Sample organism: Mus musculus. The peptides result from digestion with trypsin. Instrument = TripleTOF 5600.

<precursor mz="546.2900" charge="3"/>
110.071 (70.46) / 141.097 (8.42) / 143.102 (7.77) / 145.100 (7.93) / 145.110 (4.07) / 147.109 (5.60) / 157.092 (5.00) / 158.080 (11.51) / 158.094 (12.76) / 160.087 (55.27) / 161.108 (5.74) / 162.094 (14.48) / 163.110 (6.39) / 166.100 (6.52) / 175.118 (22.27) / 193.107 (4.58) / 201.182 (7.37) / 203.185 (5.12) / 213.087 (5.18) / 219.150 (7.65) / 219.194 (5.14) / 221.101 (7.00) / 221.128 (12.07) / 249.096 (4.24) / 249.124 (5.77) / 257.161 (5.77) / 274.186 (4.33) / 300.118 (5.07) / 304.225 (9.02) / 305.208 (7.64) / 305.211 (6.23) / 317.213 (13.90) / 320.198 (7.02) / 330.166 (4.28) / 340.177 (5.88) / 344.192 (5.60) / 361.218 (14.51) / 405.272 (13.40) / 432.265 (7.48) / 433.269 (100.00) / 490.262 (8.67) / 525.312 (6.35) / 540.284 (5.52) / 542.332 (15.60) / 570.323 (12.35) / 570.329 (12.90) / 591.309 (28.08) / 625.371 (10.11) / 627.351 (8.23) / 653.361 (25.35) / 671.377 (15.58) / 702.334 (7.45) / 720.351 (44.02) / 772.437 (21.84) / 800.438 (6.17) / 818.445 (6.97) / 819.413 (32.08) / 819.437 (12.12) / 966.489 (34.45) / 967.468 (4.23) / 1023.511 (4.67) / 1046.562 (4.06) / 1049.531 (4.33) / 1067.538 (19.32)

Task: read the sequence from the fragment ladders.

Neutral precursor mass: 1635.848 Da, from m/z 546.2900 at charge 3+.

From a start of water plus a proton (19.018), the y ions read from the C-terminal end:
y1 175.118: +156.100 = R
y2 274.186: +99.068 = V
y3 361.218: +87.032 = S
y4 490.262: +129.044 = E
y5 591.309: +101.047 = T
y6 720.351: +129.042 = E
y7 819.413: +99.062 = V
y8 966.489: +147.076 = F
y9 1067.538: +101.049 = T
Final y -> MH+: 569.32 = a gap that may be H + Q, after taking off the terminal +304.21 (this step gives no order)

b series, reading in from the N-terminus, initial value a proton (1.007):
b1 433.269: +432.262 = Q with the terminal +304.21
b2 570.329: +137.060 = H
b3 671.377: +101.048 = T
b4 818.445: +147.068 = F
b6 1046.562: +228.117 = a gap that may be D + L/I, or E + V (this step gives no order)

Result: (+304.21)-QHTFVETESVR, 1635.852 Da (calculated).

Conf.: 99%
Ions assigned:
- 110.071: Imm-H
- 158.094: y1-NH3
- 175.118: y1
- 221.128: internal TF-CO
- 249.124: internal TF
- 257.161: y2-NH3
- 274.186: y2
- 305.211: cleaved tag
- 330.166: internal VET
- 344.192: y3-NH3
- 361.218: y3
- 405.272: a1
- 433.269: b1
- 490.262: y4
- 540.284: parent-H2O^3
- 542.332: a2
- 570.329: b2
- 591.309: y5
- 653.361: b3-H2O
- 671.377: b3
- 702.334: y6-H2O
- 720.351: y6
- 800.438: b4-H2O
- 818.445: b4
- 819.413: y7
- 966.489: y8
- 1046.562: b6
- 1049.531: y9-H2O
- 1067.538: y9